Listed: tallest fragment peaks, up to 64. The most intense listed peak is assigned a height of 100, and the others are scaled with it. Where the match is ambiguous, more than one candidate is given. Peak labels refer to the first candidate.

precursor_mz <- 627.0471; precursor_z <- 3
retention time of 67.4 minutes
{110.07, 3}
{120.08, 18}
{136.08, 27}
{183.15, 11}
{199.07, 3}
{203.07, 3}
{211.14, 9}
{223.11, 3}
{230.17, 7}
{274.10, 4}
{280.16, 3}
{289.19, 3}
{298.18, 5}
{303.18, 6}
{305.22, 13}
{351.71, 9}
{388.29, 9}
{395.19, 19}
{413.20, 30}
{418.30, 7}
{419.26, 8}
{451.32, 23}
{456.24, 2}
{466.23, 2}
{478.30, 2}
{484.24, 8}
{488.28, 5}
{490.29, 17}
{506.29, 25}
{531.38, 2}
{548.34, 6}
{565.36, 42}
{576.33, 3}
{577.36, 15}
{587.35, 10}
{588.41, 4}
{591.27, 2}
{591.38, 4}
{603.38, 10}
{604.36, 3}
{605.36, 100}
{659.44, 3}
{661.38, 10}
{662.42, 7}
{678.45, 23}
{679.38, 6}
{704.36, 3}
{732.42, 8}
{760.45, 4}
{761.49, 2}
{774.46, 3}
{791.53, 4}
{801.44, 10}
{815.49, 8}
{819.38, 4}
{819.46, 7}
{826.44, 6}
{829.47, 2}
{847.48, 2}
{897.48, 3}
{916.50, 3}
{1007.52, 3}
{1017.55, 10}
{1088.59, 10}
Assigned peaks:
m/z 451.32: y1+
m/z 565.36: y2+
m/z 678.45: y3+
m/z 791.53: y4+
m/z 419.26: b1+
m/z 506.29: b2+
m/z 605.36: b3+
m/z 815.49: b5+
m/z 1017.55: b7+
m/z 1088.59: b8+
m/z 548.34: y2-NH3+
m/z 488.28: b2-H2O+
m/z 587.35: b3-H2O+
m/z 478.30: a2+
m/z 577.36: a3+
m/z 183.15: int PL-CO
m/z 203.07: int SD
m/z 211.14: int PL
m/z 274.10: int SDA
m/z 280.16: int PLS-H2O
m/z 298.18: int PLS
m/z 413.20: int PLSD
m/z 484.24: int PLSDA
m/z 305.22: whole tag
Call: (+304.21)-NSVPLSDALLNK(+304.21) (90%)
Modified residues: a TMTpro tag on the N-terminus and a TMTpro tag on K12
Theoretical neutral mass: 1878.1072 Da
Intensity explained: 60%
Bonds covered: 9 of 11
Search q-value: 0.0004
Protein match: Dual specificity protein kinase TTK (TTK, P33981)
Taxon: Homo sapiens
Observed mass: 1878.119 Da
Residues whose order the peaks leave open: P4-L5, S6-D7

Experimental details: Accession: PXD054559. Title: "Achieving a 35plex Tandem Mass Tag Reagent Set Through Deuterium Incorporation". The sample analysed here came from Homo sapiens. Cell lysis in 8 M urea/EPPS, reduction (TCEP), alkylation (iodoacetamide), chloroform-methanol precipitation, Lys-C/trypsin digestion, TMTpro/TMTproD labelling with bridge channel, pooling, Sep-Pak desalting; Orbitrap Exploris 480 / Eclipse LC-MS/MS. Conditions of this sample: material: cells. The digest was prepared with trypsin. The peptide ions were fragmented by HCD.